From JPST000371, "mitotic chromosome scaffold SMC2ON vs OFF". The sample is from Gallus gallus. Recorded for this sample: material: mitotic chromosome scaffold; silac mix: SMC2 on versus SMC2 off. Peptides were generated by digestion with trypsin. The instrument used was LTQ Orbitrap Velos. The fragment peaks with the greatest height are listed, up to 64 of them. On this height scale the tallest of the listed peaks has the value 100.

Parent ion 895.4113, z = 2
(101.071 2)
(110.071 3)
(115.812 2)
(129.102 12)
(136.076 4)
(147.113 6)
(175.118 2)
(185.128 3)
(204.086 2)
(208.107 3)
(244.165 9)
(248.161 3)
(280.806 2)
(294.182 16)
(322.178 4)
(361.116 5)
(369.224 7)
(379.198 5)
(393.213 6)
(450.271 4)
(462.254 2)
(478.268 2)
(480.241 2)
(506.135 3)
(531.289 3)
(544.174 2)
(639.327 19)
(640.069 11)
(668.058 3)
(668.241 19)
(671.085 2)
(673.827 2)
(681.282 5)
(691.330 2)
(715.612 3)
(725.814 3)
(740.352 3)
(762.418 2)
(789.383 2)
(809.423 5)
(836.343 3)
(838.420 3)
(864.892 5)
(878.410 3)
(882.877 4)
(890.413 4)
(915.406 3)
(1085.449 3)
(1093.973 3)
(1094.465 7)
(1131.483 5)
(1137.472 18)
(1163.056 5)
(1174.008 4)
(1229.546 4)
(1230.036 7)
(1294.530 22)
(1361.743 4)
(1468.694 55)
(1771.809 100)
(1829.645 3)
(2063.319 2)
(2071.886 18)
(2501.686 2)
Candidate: EPLGVYSESHNDDVTK
Probability correct: 90%
Calculated monoisotopic mass: 1788.8166 Da | Share of listed intensity explained: 16% | Bonds covered: 8 of 15 | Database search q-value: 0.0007 | Order taken from the database: E1-L3, G4-V5, S7-E8, S9-H10, N11-D12, D13-V14
Assignments: 110.07 [imm H], 129.10 [y1-H2O], 136.08 [imm Y], 147.11 [y1], 248.16 [y2], 322.18 [b3-H2O], 379.20 [b4-H2O], 462.25 [y4], 478.27 [b5-H2O], 691.33 [y6], 725.81 [y13++], 915.41 [y8], 1131.48 [y10], 1294.53 [y11]